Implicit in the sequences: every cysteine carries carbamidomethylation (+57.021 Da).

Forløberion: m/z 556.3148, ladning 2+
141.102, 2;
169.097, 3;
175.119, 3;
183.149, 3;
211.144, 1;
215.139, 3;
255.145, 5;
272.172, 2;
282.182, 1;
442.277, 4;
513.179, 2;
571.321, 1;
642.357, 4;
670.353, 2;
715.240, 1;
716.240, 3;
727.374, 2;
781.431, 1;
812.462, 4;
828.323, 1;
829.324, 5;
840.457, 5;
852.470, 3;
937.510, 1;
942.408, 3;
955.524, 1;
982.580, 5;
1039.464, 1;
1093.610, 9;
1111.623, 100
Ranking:
#1 ELARAEGIPR [very high]
Mass error: +0.4 ppm
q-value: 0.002
Source protein: Acetyl-CoA carboxylase 1 (ACACA, Q13085)
Residues: 1704-1713
Taxon: Homo sapiens
Neutral mass: 1110.615 Da
Cleavage: one end was not made by the enzyme
Order taken from the database: L2-R4
Fragment ions: y1 175.119, a2 215.139, y2-NH3 255.145, y2 272.172, y4 442.277, y5 571.321, y6 642.357, b6 670.353, b7 727.374, y7-NH3 781.431, a8 812.462, b8 840.457, y8-NH3 852.470, b9 937.510, y9 982.580, precursor 1111.623

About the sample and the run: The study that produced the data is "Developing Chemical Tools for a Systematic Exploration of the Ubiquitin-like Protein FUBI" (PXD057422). The sample derives from Homo sapiens. The sample: strain: HEK293T; material: cell lysate pulldown; extract: neutravidin affinity pulldown. Proteins were proteolysed with trypsin. MS instrument: Orbitrap Exploris 480. The peak lists were processed by MaxQuant, which moves fragments of known charge to their 1+ m/z.